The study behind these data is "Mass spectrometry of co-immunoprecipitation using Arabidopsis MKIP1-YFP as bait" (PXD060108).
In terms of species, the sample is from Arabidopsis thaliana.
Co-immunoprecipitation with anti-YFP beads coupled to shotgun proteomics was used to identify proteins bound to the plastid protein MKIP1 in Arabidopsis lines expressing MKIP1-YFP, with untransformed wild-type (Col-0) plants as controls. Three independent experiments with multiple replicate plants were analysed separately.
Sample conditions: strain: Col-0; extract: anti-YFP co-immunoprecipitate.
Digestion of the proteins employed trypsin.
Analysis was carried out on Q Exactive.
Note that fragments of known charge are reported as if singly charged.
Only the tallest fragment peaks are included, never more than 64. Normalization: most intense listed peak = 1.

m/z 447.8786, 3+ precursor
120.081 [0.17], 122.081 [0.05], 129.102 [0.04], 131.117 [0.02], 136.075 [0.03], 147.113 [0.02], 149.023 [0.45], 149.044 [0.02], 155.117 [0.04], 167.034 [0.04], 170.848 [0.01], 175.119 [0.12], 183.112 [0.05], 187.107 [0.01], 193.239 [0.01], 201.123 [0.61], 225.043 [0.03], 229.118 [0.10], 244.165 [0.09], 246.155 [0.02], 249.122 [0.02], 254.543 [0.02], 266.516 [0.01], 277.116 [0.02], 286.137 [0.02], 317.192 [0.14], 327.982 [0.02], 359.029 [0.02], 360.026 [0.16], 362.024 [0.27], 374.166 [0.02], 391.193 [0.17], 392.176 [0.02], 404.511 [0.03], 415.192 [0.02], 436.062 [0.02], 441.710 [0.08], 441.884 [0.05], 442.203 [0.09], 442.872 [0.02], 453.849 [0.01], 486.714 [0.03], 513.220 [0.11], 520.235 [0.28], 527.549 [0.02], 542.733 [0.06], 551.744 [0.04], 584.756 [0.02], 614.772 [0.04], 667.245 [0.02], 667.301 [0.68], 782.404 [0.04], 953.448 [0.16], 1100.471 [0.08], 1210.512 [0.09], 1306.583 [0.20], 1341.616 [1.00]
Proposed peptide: LQQFQGAVDAAR, carrying a calcium ion in place of two protons (+37.947 Da) at an undetermined site [0.40] / none of these [0.60]
Neutral mass: 1340.614 Da
Peak annotations: F immonium = 120.081; y1 = 175.119; y2 = 246.155; y3 = 317.192; precursor-NH3^3 = 442.203; y9^2 = 486.714; y11^2 = 614.772; y10 = 1100.471; precursor = 1341.616